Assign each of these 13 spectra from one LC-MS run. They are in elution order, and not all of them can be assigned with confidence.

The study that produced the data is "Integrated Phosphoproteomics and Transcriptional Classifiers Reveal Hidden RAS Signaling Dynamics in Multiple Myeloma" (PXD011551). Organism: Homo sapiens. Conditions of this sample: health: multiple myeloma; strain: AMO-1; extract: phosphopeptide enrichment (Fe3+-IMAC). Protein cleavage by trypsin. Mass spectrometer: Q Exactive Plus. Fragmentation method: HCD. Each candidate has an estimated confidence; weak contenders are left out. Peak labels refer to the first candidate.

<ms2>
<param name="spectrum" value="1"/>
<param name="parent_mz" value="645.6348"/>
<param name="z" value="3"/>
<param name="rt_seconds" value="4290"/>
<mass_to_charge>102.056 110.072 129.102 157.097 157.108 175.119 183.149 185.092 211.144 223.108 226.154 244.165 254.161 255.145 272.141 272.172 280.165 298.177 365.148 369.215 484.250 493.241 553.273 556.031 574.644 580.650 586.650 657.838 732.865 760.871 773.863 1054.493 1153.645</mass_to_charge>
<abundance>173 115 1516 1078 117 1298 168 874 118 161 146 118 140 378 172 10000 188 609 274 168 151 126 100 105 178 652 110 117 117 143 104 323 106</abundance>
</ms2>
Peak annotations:
mz,ion
175.12,y1 +R
272.17,y2 +P
484.25,y4 +PD
185.09,b2 +SP
298.18,b3 +L
369.22,b4 +A
1054.49,b11
157.11,y1-H2O
254.16,y2-H2O
255.15,y2-NH3
553.27,y5-H3PO4
280.17,b3-H2O
157.10,a2
183.15,PL-CO internal
211.14,PL internal
110.07,immonium H
Ranked matches:
- SPLAM(ox)SHASGVKTS(ph)PDPR via the M+1 peak - fairly confident
Molecular formula: C77H129N24O30PS
Share of listed intensity explained: 79%

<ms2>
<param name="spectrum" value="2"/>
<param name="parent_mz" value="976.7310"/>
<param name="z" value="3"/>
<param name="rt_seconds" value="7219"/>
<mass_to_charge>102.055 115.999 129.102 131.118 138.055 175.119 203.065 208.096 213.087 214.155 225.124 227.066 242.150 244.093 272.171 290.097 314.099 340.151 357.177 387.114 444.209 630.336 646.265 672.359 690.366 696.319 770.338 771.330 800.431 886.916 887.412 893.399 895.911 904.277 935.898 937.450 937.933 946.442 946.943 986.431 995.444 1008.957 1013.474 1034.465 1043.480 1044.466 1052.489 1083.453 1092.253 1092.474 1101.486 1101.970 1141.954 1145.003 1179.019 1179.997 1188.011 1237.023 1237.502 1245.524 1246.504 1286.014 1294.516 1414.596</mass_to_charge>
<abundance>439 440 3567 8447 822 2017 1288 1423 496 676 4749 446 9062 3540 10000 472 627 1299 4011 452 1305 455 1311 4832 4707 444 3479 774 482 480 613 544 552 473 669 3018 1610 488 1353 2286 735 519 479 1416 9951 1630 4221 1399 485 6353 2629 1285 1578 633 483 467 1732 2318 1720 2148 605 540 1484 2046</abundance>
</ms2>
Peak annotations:
mz,ion
175.12,y1 +R
272.17,y2 +P
770.34,y6
1286.01,y23 2+
242.15,b2 +LQ
357.18,b3 +D
444.21,b4 +S
646.27,b6 +SD
672.36,y6-H3PO4
935.90,y17-H3PO4 2+
986.43,y18-H3PO4 2+
1092.47,y20-H3PO4 2+
1237.02,y23-H3PO4 2+
1294.52,y24-H3PO4 2+
225.12,b2-NH3
340.15,b3-NH3
214.16,a2
203.07,DS internal
213.09,DP internal
244.09,QD internal
290.10,DSS internal
102.06,immonium E
Ranked matches:
- LQDSSDPDTGSEEEGSSRLS(ph)PPHS(ph)PR via the M+1 peak - doubtful
- LQDSSDPDTGS(ph)EEEGSSRLSPPHS(ph)PR via the M+1 peak - doubtful
- LQDSS(ph)DPDTGSEEEGSSRLSPPHS(ph)PR via the M+1 peak - doubtful
- LQDSSDPDT(ph)GSEEEGSSRLSPPHS(ph)PR via the M+1 peak - doubtful

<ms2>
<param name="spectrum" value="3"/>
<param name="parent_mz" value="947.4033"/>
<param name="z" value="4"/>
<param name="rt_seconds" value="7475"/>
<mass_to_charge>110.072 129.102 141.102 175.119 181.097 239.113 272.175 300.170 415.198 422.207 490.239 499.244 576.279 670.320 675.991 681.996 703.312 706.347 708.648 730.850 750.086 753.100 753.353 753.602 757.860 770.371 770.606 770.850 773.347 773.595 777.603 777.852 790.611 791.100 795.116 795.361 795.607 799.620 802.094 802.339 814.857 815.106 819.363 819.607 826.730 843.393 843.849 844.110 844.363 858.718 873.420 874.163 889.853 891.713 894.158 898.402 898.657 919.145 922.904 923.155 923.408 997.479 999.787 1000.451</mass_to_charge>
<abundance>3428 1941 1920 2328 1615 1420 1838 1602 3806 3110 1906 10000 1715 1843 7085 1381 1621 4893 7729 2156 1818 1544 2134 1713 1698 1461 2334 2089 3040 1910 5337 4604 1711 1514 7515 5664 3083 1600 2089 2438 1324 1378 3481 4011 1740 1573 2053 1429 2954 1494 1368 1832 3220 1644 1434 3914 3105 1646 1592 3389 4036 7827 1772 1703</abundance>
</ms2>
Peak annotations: -
Ranked matches: no reliable match

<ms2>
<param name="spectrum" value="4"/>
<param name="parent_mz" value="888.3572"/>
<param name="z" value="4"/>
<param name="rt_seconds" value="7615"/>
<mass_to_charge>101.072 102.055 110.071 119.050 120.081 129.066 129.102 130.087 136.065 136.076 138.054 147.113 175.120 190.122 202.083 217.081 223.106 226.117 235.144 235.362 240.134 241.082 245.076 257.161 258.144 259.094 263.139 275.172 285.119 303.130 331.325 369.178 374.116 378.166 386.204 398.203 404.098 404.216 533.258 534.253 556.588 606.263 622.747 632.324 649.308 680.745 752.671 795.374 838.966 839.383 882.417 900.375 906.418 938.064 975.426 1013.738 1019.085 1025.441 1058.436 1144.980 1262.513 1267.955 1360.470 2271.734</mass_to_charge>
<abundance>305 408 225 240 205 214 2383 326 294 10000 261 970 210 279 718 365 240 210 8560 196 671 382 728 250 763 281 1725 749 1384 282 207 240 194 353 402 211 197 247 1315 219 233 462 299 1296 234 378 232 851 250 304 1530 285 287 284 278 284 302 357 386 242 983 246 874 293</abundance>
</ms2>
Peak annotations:
mz,ion
147.11,y1 +K
275.17,y2 +Q
404.22,y3 +E
533.26,y4 +E
632.32,y5 +V
398.20,y6 2+ +Y
882.42,y7 +S
263.14,b2 +YV
378.17,b3 +D
129.10,y1-H2O
130.09,y1-NH3
257.16,y2-H2O
258.14,y2-NH3
386.20,y3-H2O
235.14,a2
202.08,SN internal
217.08,DE-CO internal
241.08,EE-H2O internal
245.08,DE internal
259.09,EE internal
285.12,TSN-H2O internal
303.13,TSN internal
101.07,immonium Q
102.06,immonium E
110.07,immonium H
136.08,immonium Y
Ranked matches:
- YVDEENS(ph)DGETSNHRLQETS(ph)SQSYVEEQK via the M+2 peak - doubtful
- YVDEENSDGETS(ph)NHRLQETS(ph)SQSYVEEQK via the M+2 peak - doubtful
- YVDEENS(ph)DGETSNHRLQETSS(ph)QSYVEEQK via the M+2 peak - doubtful
- YVDEENSDGETSNHRLQETS(ph)S(ph)QSYVEEQK via the M+2 peak - doubtful

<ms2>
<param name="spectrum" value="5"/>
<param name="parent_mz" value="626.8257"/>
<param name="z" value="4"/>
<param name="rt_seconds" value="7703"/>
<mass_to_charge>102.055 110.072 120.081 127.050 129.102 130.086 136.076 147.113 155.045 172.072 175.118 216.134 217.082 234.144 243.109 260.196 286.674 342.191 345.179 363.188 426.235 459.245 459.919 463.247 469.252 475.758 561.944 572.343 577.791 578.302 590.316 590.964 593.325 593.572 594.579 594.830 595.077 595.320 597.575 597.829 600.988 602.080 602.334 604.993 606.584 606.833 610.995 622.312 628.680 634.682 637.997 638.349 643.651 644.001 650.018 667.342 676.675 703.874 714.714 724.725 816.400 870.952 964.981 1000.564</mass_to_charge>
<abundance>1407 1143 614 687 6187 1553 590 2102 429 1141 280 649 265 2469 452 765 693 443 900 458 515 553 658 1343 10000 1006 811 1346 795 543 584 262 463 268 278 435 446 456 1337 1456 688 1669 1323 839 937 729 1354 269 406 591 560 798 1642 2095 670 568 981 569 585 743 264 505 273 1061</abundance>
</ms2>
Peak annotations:
mz,ion
147.11,y1 +K
234.14,y2 +S
363.19,y3 +E
1000.56,y9
964.98,b17 2+
643.65,b17 3+
676.68,b18 3+ +V
129.10,y1-H2O
130.09,y1-NH3
216.13,y2-H2O
345.18,y3-H2O
459.25,y4-NH3
602.08,prec-H3PO4 4+
622.31,prec-NH3 4+
426.24,PTIN internal
102.06,immonium E
602.33,prec-H3PO4 4+ M+1
Ranked matches:
- RGRLPNNSSRPST(ph)PTINVLESK via the M+1 peak - tentative
- RGRLPNNSS(ph)RPSTPTINVLESK via the M+1 peak - doubtful
- RGRLPNNSSRPS(ph)TPTINVLESK via the M+1 peak - doubtful
- RGRLPNNS(ph)SRPSTPTINVLESK via the M+1 peak - doubtful

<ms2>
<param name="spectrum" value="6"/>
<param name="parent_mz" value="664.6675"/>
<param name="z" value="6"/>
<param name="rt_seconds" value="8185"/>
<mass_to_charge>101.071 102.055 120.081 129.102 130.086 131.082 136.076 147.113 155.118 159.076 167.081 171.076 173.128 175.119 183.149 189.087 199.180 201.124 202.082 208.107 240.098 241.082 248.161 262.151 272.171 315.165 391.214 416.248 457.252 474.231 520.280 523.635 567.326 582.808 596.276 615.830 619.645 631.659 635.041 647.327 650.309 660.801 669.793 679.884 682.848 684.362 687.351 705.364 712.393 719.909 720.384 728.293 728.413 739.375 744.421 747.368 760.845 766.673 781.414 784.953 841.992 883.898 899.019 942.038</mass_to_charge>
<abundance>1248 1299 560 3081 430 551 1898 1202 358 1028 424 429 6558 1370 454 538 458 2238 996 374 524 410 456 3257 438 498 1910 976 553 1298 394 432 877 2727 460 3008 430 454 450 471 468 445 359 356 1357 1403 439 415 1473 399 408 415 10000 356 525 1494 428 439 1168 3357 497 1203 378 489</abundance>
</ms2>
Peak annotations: -
Ranked matches: no peptide assigned

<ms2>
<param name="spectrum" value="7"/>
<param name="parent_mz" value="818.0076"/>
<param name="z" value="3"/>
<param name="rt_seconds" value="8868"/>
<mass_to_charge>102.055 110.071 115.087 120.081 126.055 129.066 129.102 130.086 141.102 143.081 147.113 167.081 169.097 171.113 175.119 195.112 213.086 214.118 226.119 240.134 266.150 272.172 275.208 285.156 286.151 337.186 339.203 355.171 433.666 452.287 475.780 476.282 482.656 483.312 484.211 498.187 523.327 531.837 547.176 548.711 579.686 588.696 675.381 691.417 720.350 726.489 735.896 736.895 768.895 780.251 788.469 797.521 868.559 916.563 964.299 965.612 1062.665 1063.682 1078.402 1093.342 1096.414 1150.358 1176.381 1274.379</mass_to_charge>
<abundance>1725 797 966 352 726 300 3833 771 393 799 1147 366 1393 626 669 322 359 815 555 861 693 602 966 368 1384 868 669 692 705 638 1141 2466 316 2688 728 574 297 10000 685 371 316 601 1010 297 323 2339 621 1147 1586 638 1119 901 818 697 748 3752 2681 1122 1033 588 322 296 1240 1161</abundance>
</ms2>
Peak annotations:
mz,ion
147.11,y1 +K
275.21,y2 +K
726.49,y6
797.52,y7 +A
868.56,y8 +A
965.61,y9 +P
483.31,y9 2+
1062.67,y10 +P
531.84,y10 2+
286.15,b2 +RE
129.10,y1-H2O
130.09,y1-NH3
523.33,y10-NH3 2+
355.17,b3-H3PO4
484.21,b4-H3PO4
780.25,b6-H3PO4
115.09,AA-CO internal
141.10,PA-CO internal
143.08,AA internal
169.10,PA internal
195.11,PP internal
226.12,PQ internal
240.13,PAA internal
266.15,PPA internal
337.19,PPAA internal
339.20,PQL internal
452.29,PQLI internal
102.06,immonium E
Ranked matches:
- RES(ph)ES(ph)ES(ph)DETPPAAPQLIKK - tentative
- RES(ph)ES(ph)ESDET(ph)PPAAPQLIKK - tentative
- RES(ph)ESES(ph)DET(ph)PPAAPQLIKK - doubtful

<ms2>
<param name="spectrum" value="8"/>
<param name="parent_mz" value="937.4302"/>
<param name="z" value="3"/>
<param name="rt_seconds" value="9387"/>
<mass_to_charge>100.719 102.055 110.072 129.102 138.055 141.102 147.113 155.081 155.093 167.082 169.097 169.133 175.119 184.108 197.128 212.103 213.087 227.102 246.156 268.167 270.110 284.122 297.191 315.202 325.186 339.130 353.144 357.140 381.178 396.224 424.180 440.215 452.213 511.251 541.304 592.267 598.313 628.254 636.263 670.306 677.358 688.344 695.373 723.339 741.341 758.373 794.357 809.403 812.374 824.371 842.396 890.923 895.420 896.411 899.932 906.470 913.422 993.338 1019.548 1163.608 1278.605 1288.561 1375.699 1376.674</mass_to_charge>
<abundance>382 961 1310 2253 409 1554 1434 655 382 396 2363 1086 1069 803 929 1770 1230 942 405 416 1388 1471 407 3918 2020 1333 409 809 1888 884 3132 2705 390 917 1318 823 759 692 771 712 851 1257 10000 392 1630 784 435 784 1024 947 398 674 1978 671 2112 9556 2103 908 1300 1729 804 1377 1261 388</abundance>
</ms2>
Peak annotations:
mz,ion
147.11,y1 +K
315.20,y3 +PA
541.30,y5 +PE
598.31,y6 +G
695.37,y7 +P
809.40,y8 +N
906.47,y9 +P
1019.55,y10 +L
1163.61,y12 +GS
1375.70,y14 +PD
688.34,y14 2+
169.10,b2 +AP
268.17,b3 +V
396.22,b4 +Q
511.25,b5 +D
741.34,b7 +TE
812.37,b8 +A
913.42,b9 +T
129.10,y1-H2O
297.19,y3-H2O
677.36,y7-H2O
758.37,y16-H3PO4 2+
899.93,y19-H3PO4 2+
723.34,b7-H2O
794.36,b8-H2O
895.42,b9-H2O
896.41,b9-NH3
141.10,a2
155.08,PG internal
169.13,PV-CO internal
184.11,PN-CO internal
197.13,PV internal
212.10,PN internal
213.09,PD internal
227.10,PE internal
270.11,PDG internal
284.12,PGE internal
325.19,PVQ internal
357.14,PDGS internal
381.18,PGPE internal
440.22,PVQD internal
670.31,PVQDTE internal
102.06,immonium E
Ranked matches:
- APVQDTEATPGEGT(ph)PDGSLPNPGPEPAK via the M+1 peak - confident
Molecular formula: C116H182N31O48P
Share of listed intensity explained: 81%
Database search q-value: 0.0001

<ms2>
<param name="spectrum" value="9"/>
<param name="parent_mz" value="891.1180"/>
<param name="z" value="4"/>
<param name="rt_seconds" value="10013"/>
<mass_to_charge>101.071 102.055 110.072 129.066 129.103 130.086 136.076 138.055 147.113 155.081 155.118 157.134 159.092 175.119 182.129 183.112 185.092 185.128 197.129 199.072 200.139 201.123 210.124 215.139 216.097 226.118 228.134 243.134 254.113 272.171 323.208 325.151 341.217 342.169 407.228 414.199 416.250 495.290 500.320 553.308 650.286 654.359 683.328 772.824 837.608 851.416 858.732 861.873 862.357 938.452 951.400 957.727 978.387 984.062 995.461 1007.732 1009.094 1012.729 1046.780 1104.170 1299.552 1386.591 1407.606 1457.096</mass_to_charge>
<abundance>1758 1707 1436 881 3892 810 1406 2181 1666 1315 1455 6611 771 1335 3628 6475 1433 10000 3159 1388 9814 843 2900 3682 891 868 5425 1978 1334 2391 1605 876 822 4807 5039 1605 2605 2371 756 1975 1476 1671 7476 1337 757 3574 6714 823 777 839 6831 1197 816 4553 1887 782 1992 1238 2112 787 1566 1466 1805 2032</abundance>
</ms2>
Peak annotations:
mz,ion
147.11,y1 +K
185.13,b2 +IA
129.10,y1-H2O
130.09,y1-NH3
416.25,y4-H3PO4
553.31,y5-H3PO4
654.36,y6-H3PO4
1299.55,y12-H3PO4
650.29,y12-H3PO4 2+
1386.59,y13-H3PO4
157.13,a2
101.07,immonium Q
102.06,immonium E
110.07,immonium H
159.09,immonium W
Ranked matches:
- IALESEGRPEEQMESDNC(cam)SGGDDDWTHLS(ph)SK via the M+2 peak - doubtful
- IALESEGRPEEQMESDNC(cam)SGGDDDWTHLSS(ph)K via the M+2 peak - doubtful

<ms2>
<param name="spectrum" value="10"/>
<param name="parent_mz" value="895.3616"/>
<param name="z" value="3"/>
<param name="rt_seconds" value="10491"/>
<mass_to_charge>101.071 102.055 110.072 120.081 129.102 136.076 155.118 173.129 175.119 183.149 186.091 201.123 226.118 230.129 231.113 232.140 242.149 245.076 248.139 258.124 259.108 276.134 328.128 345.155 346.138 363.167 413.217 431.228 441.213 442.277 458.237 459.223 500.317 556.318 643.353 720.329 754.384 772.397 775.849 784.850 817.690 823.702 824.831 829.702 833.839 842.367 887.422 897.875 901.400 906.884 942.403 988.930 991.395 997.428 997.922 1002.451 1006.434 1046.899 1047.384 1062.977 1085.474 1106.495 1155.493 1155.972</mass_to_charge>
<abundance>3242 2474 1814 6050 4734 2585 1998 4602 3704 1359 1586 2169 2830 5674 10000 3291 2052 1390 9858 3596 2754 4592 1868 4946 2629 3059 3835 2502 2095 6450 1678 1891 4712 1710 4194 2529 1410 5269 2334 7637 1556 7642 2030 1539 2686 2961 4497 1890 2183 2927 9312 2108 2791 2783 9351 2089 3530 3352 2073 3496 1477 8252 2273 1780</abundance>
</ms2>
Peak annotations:
mz,ion
175.12,y1 +R
232.14,y2 +G
442.28,y4 +PL
556.32,y5 +N
643.35,y6 +S
772.40,y7 +E
887.42,y8 +D
1002.45,y9 +D
276.13,b2 +QF
363.17,b3 +S
754.38,y7-H2O
833.84,y14-H3PO4 2+
991.40,y17-H3PO4 2+
258.12,b2-H2O
259.11,b2-NH3
345.16,b3-H2O
346.14,b3-NH3
458.24,b4-H2O
459.22,b4-NH3
901.40,b8-H2O
101.07,a1
248.14,a2
102.06,immonium E
120.08,immonium F
Ranked matches:
- QFSIQAEDERES(ph)T(ph)DDESNPLGR via the M+1 peak - confident
Molecular formula: C102H161N31O50P2
Share of listed intensity explained: 38%

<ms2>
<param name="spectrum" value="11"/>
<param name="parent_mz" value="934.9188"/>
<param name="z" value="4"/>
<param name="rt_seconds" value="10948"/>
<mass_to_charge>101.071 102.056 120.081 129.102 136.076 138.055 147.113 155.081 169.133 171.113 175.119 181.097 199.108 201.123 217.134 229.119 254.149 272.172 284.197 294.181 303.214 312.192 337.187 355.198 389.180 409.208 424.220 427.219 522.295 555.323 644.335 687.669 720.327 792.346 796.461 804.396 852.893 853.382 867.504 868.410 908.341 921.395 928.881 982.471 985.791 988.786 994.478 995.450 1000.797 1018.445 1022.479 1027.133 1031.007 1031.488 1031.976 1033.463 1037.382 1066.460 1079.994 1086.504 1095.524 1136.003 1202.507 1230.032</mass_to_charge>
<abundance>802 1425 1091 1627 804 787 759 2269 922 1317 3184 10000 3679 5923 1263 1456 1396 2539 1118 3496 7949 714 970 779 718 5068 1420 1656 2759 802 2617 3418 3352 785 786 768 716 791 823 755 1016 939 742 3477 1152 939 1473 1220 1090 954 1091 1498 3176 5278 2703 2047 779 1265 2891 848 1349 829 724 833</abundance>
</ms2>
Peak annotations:
mz,ion
175.12,y1 +R
303.21,y2 +K
644.34,y5 +PED
852.89,y14 2+
1079.99,y18 2+
720.33,y18 3+
229.12,b2 +DL
427.22,b4 +PT
982.47,y17-H3PO4 2+
1031.01,y18-H3PO4 2+
1095.52,y19-H3PO4 2+
1136.00,y19-NH3 2+
409.21,b4-H2O
522.30,b5-H2O
201.12,a2
254.15,PGV internal
294.18,LPT-H2O internal
312.19,LPT internal
355.20,PGVT internal
101.07,immonium Q
102.06,immonium E
Ranked matches:
- DLPTIPGVTS(ph)PSSDEPPMEASQSHLRNS(ph)PEDKR via the M+2 peak - tentative
- DLPTIPGVTS(ph)PSSDEPPMEASQS(ph)HLRNSPEDKR via the M+2 peak - doubtful
- DLPTIPGVTSPS(ph)SDEPPMEASQSHLRNS(ph)PEDKR via the M+2 peak - doubtful
- DLPTIPGVTS(ph)PSSDEPPMEAS(ph)QSHLRNSPEDKR via the M+2 peak - doubtful

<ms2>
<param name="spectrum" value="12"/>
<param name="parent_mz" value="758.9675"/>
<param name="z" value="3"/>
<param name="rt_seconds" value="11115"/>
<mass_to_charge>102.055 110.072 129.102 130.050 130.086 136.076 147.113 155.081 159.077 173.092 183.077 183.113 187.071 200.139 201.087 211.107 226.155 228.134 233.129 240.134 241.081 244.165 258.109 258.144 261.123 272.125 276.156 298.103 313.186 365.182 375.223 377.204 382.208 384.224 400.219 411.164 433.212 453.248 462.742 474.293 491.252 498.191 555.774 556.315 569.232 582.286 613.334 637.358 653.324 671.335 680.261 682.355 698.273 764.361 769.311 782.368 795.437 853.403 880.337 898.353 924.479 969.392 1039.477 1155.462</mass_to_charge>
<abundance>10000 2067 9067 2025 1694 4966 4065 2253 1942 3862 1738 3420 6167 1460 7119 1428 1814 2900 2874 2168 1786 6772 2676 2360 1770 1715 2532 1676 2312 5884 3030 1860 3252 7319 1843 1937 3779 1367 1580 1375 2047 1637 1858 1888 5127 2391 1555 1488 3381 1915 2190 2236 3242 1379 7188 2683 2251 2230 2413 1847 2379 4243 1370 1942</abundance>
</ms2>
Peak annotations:
mz,ion
147.11,y1 +K
244.17,y2 +P
411.16,y3 +S(ph)
498.19,y4 +S
569.23,y5 +A
698.27,y6 +E
769.31,y7 +A
898.35,y8 +E
969.39,y9 +A
1155.46,y11 +GE
129.10,y1-H2O
130.09,y1-NH3
226.16,y2-H2O
313.19,y3-H3PO4
400.22,y4-H3PO4
680.26,y6-H2O
671.34,y7-H3PO4
880.34,y8-H2O
613.33,b7-H3PO4
258.11,GEA internal
272.13,AEA internal
102.06,immonium E
Ranked matches:
- SSKAS(ph)LGS(ph)LEGEAEAEASS(ph)PK - tentative
- S(ph)SKASLGS(ph)LEGEAEAEASS(ph)PK - doubtful
- SS(ph)KASLGS(ph)LEGEAEAEASS(ph)PK - doubtful

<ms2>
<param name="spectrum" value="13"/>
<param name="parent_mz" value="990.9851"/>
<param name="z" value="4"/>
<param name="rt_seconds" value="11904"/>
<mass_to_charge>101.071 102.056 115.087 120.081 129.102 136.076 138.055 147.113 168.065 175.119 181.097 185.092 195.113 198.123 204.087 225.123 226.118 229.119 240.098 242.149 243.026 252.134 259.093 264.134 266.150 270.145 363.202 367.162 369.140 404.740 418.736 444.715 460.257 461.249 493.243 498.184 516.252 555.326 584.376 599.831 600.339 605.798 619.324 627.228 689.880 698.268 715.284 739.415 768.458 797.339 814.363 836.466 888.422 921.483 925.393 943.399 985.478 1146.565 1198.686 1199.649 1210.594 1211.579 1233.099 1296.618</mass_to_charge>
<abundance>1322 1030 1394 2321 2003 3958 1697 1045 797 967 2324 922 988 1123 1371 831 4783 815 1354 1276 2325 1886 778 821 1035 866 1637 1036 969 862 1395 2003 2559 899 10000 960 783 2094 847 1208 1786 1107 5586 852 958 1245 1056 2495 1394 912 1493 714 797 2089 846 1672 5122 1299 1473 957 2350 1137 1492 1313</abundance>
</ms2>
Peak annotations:
mz,ion
175.12,y1 +R
619.32,y5
888.42,y8 +PGD
444.72,y8 2+
985.48,y9 +P
493.24,y9 2+
1210.59,y11 +PQ
605.80,y11 2+
715.28,b6
814.36,b7 +V
943.40,b8 +E
555.33,y5-CH4SO
921.48,y9-CH4SO
240.10,b2-NH3
369.14,b3-NH3
498.18,b4-NH3
627.23,b5-NH3
698.27,b6-NH3
925.39,b8-H2O
101.07,a1
252.13,PPG internal
266.15,PPA internal
270.15,APT internal
363.20,PPPA internal
367.16,PPGD internal
460.26,PPPPA internal
102.06,immonium E
Ranked matches:
- QQEEEAVELQPPPPAPLS(ph)PPPPAPTAPQPPGDPLM(ox)SR via the M+2 peak - tentative